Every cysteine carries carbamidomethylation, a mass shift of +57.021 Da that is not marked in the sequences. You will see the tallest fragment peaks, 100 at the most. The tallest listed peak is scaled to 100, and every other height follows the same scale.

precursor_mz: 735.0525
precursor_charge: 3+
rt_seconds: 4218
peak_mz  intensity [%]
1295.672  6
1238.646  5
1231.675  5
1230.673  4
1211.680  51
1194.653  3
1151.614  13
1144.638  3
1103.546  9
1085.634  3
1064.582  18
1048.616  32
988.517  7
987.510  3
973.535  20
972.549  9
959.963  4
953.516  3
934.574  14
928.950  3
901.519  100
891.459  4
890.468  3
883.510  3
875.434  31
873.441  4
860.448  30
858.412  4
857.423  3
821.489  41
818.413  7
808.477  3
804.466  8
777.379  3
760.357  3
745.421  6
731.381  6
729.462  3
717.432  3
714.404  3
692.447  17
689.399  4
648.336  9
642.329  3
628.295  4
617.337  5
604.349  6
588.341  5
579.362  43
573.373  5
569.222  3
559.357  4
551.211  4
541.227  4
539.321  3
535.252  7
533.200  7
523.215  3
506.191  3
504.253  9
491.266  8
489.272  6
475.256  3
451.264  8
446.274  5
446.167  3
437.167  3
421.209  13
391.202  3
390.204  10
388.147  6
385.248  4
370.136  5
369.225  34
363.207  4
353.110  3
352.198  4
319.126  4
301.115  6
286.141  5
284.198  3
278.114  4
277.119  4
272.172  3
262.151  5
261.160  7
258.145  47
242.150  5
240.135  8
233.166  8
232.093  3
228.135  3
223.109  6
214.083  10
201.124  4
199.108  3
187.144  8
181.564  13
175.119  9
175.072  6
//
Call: IFEVVLNDK(ac)DIGSNINQSR
ID confidence: 90%
Molecular formula: C95H155N27O33; Theoretical neutral mass: 2202.1281 Da; Error: +3.5 ppm; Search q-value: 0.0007; Organism: Saccharomyces cerevisiae
Labelled peaks: y8 875.43, b3 390.20, y1 175.12, y17+++ 648.34, y10 1103.55, y4 504.25, a2 233.17, y7 818.41, b2 261.16, y9 988.52, b4 489.27, y6 731.38, b5 588.34, y5 617.34, y2 262.15, y8-NH3 858.41, y8-H2O 857.42

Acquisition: This sample is of Saccharomyces cerevisiae origin. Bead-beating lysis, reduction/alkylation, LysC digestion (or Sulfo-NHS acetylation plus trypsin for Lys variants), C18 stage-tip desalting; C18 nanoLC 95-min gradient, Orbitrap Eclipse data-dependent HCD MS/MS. Conditions of this sample: material: cells; medium: medium lacking leucine and uracil. Digested with trypsin. Data were collected with HCD fragmentation on Orbitrap Eclipse.